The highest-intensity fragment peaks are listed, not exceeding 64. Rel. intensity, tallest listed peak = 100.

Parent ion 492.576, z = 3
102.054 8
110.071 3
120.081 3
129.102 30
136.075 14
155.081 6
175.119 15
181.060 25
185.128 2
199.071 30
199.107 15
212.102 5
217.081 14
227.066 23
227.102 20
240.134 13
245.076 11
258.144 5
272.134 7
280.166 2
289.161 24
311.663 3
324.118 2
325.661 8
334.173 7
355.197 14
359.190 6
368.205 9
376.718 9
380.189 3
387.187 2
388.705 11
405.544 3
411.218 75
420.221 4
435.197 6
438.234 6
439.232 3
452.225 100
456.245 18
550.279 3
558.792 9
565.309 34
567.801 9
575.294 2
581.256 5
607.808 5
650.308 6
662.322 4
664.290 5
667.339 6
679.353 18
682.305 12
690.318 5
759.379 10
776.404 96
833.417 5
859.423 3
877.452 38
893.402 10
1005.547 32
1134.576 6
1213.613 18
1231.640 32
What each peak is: 175.119 y1 +R, 289.161 y2 +N, 452.225 y3 +Y, 565.309 y4 +I, 679.353 y5 +N, 776.404 y6 +P, 388.705 y6(2+), 877.452 y7 +T, 439.232 y7(2+), 1005.547 y8 +K, 567.801 y9(2+) +E, 1231.640 y10 +P, 411.218 y10(3+), 245.076 b2 +ED, 272.134 y2-NH3, 435.197 y3-NH3, 662.322 y5-NH3, 759.379 y6-NH3, 380.189 y6-NH3(2+), 558.792 y9-H2O(2+), 607.808 y10-NH3(2+), 227.066 b2-H2O, 324.118 b3-H2O, 581.256 b5-H2O, 682.305 b6-H2O, 893.402 b8-H2O, 102.054 a1, 217.081 a2, 199.107 internal-TP, 212.102 internal-PN, 227.102 internal-PE, 240.134 internal-EK-H2O, 258.144 internal-EK, 355.197 internal-PEK, 359.190 internal-EKT, 456.245 internal-PEKT, 667.339 internal-PEKTPN, 136.075 Imm-Y
Call: EDPEKTPNIYNR, very high
Modified residues: none | Explained intensity: 78% | Backbone bonds with an ion: 10 of 11 | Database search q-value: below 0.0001 | Protein match: DNA ligase (SMACR_00082, A0A8S8ZKB7) | Protein's organism: Sordaria macrospora | Measured neutral mass: 1474.706 Da

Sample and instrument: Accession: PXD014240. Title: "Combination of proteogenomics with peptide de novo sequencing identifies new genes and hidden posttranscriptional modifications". The sample was obtained from Sordaria macrospora. Sample details: strain: R19027 (wild type); genotype: wild type; genome: PRJNA391581; material: mycelium; time: 7 days; medium: BMM liquid medium; method: trypsin digestion, pH 8. For digestion, trypsin was used.